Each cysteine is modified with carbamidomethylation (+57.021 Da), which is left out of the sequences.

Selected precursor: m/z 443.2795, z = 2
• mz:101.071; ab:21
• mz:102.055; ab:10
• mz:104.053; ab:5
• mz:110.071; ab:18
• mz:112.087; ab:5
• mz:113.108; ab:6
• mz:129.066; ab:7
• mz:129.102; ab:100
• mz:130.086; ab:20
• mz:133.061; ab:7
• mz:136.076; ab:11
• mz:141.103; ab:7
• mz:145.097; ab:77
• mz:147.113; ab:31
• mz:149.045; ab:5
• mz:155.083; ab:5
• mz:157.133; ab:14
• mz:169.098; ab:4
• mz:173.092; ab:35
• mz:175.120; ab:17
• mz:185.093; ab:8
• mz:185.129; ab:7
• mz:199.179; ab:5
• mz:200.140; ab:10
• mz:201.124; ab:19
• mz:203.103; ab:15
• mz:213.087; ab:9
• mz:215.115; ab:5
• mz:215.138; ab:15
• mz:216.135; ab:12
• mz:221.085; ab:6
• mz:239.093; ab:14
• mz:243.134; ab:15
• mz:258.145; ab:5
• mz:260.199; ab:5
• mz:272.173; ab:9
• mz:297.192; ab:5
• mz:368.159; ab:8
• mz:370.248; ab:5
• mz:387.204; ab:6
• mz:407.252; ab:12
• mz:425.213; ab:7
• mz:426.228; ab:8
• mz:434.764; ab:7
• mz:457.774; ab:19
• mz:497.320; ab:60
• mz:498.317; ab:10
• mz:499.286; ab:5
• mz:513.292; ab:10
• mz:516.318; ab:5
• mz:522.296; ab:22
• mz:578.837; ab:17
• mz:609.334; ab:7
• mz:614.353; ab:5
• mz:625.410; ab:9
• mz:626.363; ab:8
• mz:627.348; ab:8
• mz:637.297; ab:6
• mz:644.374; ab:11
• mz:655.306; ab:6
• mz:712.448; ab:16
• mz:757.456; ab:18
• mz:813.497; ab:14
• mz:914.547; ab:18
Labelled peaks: {"imm Q": 101.07, "y1-H2O": 129.10, "y1-NH3": 130.09, "y1": 147.11, "y2": 260.20, "b3": 370.25, "prec-NH3^2+": 434.76, "y4-NH3": 499.29, "y4": 516.32, "b5-NH3": 609.33, "b5": 626.36, "y5-NH3": 627.35, "y5": 644.37, "y6": 757.46}
Assignment: KLQQQLK [low] or KLQQQIK [very low]
Precursor neutral mass: 884.544 Da
Probable co-eluting peptide: TAIETTSKPKPR, charge 3, m/z 443.59; its peaks: b2 173.09, y1 175.12, y2 272.17, y4 497.32, y6 712.45, y7 813.50, y8 914.55

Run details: The biological material was derived from Bombyx mori. Digestion of the proteins employed trypsin. MS/MS on Orbitrap Exploris 480, fragmentation by HCD.